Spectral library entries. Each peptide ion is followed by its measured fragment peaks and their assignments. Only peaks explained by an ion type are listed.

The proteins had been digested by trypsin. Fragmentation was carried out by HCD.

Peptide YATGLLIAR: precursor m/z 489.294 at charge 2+
mz 136.0757, relInt 999, assignment immonium Y
mz 171.1125, relInt 56, assignment GL internal
mz 175.1192, relInt 134, assignment y(1)
mz 199.1805, relInt 366, assignment LL-CO internal
mz 207.1129, relInt 554, assignment a(2)
mz 227.1757, relInt 94, assignment LL internal
mz 235.1071, relInt 258, assignment b(2)
mz 246.1561, relInt 69, assignment y(2)
mz 272.1602, relInt 45, assignment TGL internal
mz 284.1961, relInt 39, assignment GLL internal
mz 359.2404, relInt 145, assignment y(3)
mz 363.2378, relInt 39, assignment y(7)-H2O 2+
mz 398.7552, relInt 94, assignment y(8)-H2O 2+
mz 472.3235, relInt 263, assignment y(4)
mz 480.2843, relInt 41, assignment precursor-H2O 2+
mz 585.4062, relInt 110, assignment y(5)
mz 642.4293, relInt 342, assignment y(6)
mz 743.4778, relInt 771, assignment y(7)
mz 796.5010, relInt 64, assignment y(8)-H2O
mz 814.5166, relInt 247, assignment y(8)
Conf.: high

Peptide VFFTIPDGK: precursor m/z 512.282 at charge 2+
mz 120.0809, relInt 999, assignment immonium F
mz 129.1023, relInt 118, assignment y(1)-H2O
mz 130.0865, relInt 60, assignment y(1)-NH3
mz 147.1129, relInt 104, assignment y(1)
mz 187.1438, relInt 283, assignment TI-CO internal
mz 197.1282, relInt 41, assignment TI-H2O internal
mz 204.1343, relInt 238, assignment y(2)
mz 213.0869, relInt 40, assignment PD internal
mz 215.1393, relInt 92, assignment TI internal
mz 219.1489, relInt 596, assignment a(2)
mz 221.1281, relInt 156, assignment FT-CO internal
mz 247.1438, relInt 225, assignment b(2)
mz 249.1232, relInt 70, assignment FT internal
mz 319.1610, relInt 42, assignment y(3)
mz 326.1713, relInt 34, assignment IPD internal
mz 378.1819, relInt 42, assignment FFT-H2O internal
mz 396.1921, relInt 41, assignment FFT internal
mz 398.2018, relInt 120, assignment y(4)-H2O
mz 416.2132, relInt 894, assignment y(4)
mz 529.2965, relInt 119, assignment y(5)
mz 630.3453, relInt 159, assignment y(6)
mz 759.4071, relInt 42, assignment y(7)-H2O
mz 777.4141, relInt 330, assignment y(7)
mz 924.4753, relInt 37, assignment y(8)
Conf.: high

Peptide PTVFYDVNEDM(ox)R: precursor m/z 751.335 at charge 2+
mz 120.0811, relInt 142, assignment immonium F
mz 136.0760, relInt 201, assignment immonium Y
mz 171.1129, relInt 515, assignment a(2)
mz 173.1293, relInt 101, assignment TV-CO internal
mz 175.1191, relInt 118, assignment y(1)
mz 181.0973, relInt 999, assignment b(2)-H2O
mz 199.1078, relInt 726, assignment b(2)
mz 201.1241, relInt 103, assignment TV internal
mz 219.1496, relInt 80, assignment VF-CO internal
mz 247.1442, relInt 83, assignment VF internal
mz 258.1560, relInt 277, assignment y(2)-CH4SO
mz 270.1814, relInt 53, assignment a(3)
mz 280.1659, relInt 714, assignment b(3)-H2O
mz 298.1758, relInt 502, assignment b(3)
mz 322.1539, relInt 375, assignment y(2)
mz 417.2500, relInt 199, assignment a(4)
mz 426.1671, relInt 63, assignment FYD internal
mz 427.2327, relInt 57, assignment b(4)-H2O
mz 437.1853, relInt 57, assignment y(3)
mz 445.2421, relInt 186, assignment b(4)
mz 590.2963, relInt 54, assignment b(5)-H2O
mz 616.2644, relInt 168, assignment y(5)-CH4SO
mz 680.2657, relInt 208, assignment y(5)
mz 715.3365, relInt 244, assignment y(6)-CH4SO
mz 723.3366, relInt 116, assignment b(6)
mz 779.3351, relInt 251, assignment y(6)
mz 830.3663, relInt 428, assignment y(7)-CH4SO
mz 894.3599, relInt 437, assignment y(7)
mz 993.4244, relInt 691, assignment y(8)-CH4SO
mz 1057.4183, relInt 608, assignment y(8)
mz 1140.4969, relInt 804, assignment y(9)-CH4SO
mz 1204.4961, relInt 662, assignment y(9)
mz 1239.5640, relInt 466, assignment y(10)-CH4SO
mz 1303.5565, relInt 336, assignment y(10)
mz 1340.6112, relInt 190, assignment y(11)-CH4SO
mz 1404.6047, relInt 146, assignment y(11)
Conf.: high

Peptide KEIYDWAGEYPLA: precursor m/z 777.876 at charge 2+
mz 102.0552, relInt 110, assignment immonium E
mz 136.0755, relInt 620, assignment immonium Y
mz 159.0918, relInt 128, assignment immonium W
mz 203.1390, relInt 188, assignment y(2)
mz 258.1449, relInt 129, assignment b(2)
mz 300.1911, relInt 999, assignment y(3)
mz 353.2174, relInt 266, assignment b(3)-H2O
mz 463.2563, relInt 151, assignment y(4)
mz 906.4351, relInt 117, assignment b(7)
mz 963.4467, relInt 97, assignment b(8)
mz 1092.4943, relInt 305, assignment b(9)
mz 1255.5563, relInt 462, assignment b(10)
Conf.: high

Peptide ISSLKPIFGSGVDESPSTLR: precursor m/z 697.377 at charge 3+
mz 102.0550, relInt 89, assignment immonium E
mz 120.0808, relInt 326, assignment immonium F
mz 129.1023, relInt 432, assignment GV-CO internal
mz 157.0970, relInt 55, assignment GV internal
mz 173.1282, relInt 178, assignment a(2)
mz 175.1186, relInt 139, assignment y(1)
mz 183.1493, relInt 85, assignment PI-CO internal
mz 187.1423, relInt 62, assignment TL-CO internal
mz 201.1232, relInt 247, assignment b(2)
mz 211.1438, relInt 64, assignment PI internal
mz 215.1388, relInt 65, assignment TL internal
mz 217.0806, relInt 66, assignment ES internal
mz 245.0765, relInt 82, assignment DE internal
mz 270.1441, relInt 116, assignment b(3)-H2O
mz 287.1716, relInt 156, assignment y(5) 2+
mz 476.2794, relInt 75, assignment y(4)
mz 573.3350, relInt 611, assignment y(5)
mz 660.3704, relInt 374, assignment y(6)
mz 739.4733, relInt 81, assignment b(7)
mz 771.3937, relInt 59, assignment y(7)-H2O
mz 789.4090, relInt 331, assignment y(7)
mz 904.4342, relInt 999, assignment y(8)
mz 1003.5024, relInt 111, assignment y(9)
mz 1060.5283, relInt 87, assignment y(10)
mz 1087.6102, relInt 215, assignment b(11)
mz 1561.7809, relInt 105, assignment y(15)
Conf.: high